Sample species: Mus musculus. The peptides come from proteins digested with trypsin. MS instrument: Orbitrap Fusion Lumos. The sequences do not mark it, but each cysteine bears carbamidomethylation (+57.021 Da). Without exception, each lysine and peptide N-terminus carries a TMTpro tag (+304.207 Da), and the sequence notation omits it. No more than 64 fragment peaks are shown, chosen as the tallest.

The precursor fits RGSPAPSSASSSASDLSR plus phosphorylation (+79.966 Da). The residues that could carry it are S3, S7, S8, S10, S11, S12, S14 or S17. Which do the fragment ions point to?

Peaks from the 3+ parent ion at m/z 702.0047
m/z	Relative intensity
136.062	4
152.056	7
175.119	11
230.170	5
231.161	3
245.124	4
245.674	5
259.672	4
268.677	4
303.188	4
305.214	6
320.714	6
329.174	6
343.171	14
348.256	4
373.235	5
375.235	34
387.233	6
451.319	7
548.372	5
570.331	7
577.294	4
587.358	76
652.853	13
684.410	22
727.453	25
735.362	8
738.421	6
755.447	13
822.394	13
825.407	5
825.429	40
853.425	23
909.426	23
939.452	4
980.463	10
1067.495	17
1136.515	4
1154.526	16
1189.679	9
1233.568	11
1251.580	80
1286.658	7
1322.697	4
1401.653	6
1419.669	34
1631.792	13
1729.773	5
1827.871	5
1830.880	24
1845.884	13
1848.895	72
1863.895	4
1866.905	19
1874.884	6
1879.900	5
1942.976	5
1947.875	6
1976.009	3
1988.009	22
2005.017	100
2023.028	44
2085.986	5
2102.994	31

S3, not S7, is consistent with b5+ at 853.425, y13+ at 1251.580 and y15+ at 1419.669. A modification at S3 accounts for b5+ at 853.425, y13+ at 1251.580 and y15+ at 1419.669, whereas one at S8 does not. Evidence: b5+ at 853.425, y13+ at 1251.580 and y15+ at 1419.669. Fits S3. Does not fit S10. The peptide is RGS(ph)PAPSSASSSASDLSR, with the modification on S3.

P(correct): 99%
Fragment assignments: y1+ (175.119), b1++ (231.161), y2-NH3+ (245.124), b2++ (259.672), whole tag (305.214), b3++ (343.171), y3+ (375.235), y5+ (577.294), b3-H3PO4+ (587.358), b4-H3PO4+ (684.410), y7+ (735.362), b5-H3PO4+ (755.447), y8+ (822.394), a5+ (825.429), b5+ (853.425), y9+ (909.426), y10+ (980.463), y11+ (1067.495), y12-H2O+ (1136.515), y12+ (1154.526), y13-H2O+ (1233.568), y13+ (1251.580), y15-H2O+ (1401.653), y15+ (1419.669), b15-H3PO4+ (1631.792), b15+ (1729.773)